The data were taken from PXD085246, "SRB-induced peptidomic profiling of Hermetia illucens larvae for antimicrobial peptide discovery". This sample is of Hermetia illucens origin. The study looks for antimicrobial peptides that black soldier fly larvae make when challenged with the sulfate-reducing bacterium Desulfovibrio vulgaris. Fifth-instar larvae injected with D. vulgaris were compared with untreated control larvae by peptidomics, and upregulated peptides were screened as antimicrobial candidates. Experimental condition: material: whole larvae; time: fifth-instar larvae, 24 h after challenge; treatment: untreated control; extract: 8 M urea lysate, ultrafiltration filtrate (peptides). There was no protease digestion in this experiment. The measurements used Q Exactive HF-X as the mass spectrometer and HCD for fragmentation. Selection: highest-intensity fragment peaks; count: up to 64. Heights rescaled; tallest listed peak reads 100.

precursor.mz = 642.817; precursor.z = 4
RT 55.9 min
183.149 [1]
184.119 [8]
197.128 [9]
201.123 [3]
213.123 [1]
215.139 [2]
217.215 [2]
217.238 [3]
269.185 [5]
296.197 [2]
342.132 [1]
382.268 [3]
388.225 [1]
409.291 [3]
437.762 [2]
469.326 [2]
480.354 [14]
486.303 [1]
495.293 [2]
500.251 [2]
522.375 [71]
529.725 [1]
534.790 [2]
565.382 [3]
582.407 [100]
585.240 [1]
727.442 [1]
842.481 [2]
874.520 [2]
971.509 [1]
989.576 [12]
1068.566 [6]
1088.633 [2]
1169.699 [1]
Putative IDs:
1) SLEWNAAHPDHEIPEDQLRPTL, 0.90
Molecular formula: C113H170N32O37; Calculated monoisotopic mass: 2567.2405 Da; Intensity explained: 7%; Cleavages seen: 6 of 21; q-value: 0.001; Protein: Pupal cuticle protein Edg-78E (HERILL_LOCUS5468, A0A7R8UKP7); Species: Hermetia illucens; Stretches of unproven order: S1-L2, E3-I13, Q17-L18, R19-L22
Fragment annotation:
183.149 [1] "n/a"
184.119 [8] "n/a"
197.128 [9] "n/a"
201.123 [3] "b2"
213.123 [1] "n/a"
215.139 [2] "y2-H2O"
217.215 [2] "n/a"
217.238 [3] "n/a"
269.185 [5] "n/a"
296.197 [2] "n/a"
342.132 [1] "n/a"
382.268 [3] "n/a"
388.225 [1] "n/a"
409.291 [3] "n/a"
437.762 [2] "n/a"
469.326 [2] "n/a"
480.354 [14] "n/a"
486.303 [1] "y4"
495.293 [2] "n/a"
500.251 [2] "n/a"
522.375 [71] "n/a"
529.725 [1] "n/a"
534.790 [2] "y9++"
565.382 [3] "n/a"
582.407 [100] "n/a"
585.240 [1] "n/a"
727.442 [1] "y6"
842.481 [2] "y7"
874.520 [2] "n/a"
971.509 [1] "y8"
989.576 [12] "n/a"
1068.566 [6] "y9"
1088.633 [2] "n/a"
1169.699 [1] "n/a"